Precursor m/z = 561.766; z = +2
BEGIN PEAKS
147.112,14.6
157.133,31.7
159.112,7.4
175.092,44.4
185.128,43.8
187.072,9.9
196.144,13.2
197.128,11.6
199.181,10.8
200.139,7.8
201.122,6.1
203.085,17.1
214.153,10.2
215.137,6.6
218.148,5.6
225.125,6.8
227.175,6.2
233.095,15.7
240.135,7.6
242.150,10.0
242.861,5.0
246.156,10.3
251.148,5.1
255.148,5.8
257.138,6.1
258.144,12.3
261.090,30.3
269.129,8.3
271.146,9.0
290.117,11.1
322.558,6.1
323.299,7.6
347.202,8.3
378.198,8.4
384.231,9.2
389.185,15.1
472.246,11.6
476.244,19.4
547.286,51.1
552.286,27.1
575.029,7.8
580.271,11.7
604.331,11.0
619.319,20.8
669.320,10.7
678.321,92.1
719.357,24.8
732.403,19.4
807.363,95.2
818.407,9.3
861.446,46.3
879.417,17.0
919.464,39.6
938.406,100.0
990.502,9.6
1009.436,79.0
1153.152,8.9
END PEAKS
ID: IAMEMAETAR
Confidence: 99%
PTMs: none
Bond coverage: 8 of 9
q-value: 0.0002
Fragment annotation: 246.156 = y2, 347.202 = y3, 476.244 = y4, 547.286 = y5, 678.321 = y6, 807.363 = y7, 938.406 = y8, 1009.436 = y9, 185.128 = b2, 157.133 = a2, 203.085 = int(AM), 233.095 = int(ME-CO), 261.090 = int(ME)

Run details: Sampled organism(s): Arabidopsis thaliana. The study asks how the disordered TPLATE complex subunits AtEH1 and AtEH2 drive biomolecular condensation during clathrin-mediated endocytosis in plants. Proximity labelling with AtEH1 fused to TurboID in Arabidopsis cell suspension cultures identified proximal proteins, compared against a large set of TurboID experiments with unrelated baits. The sample: strain: PSB-D; material: cell suspension culture. Digest: trypsin. MS/MS acquired on Q Exactive.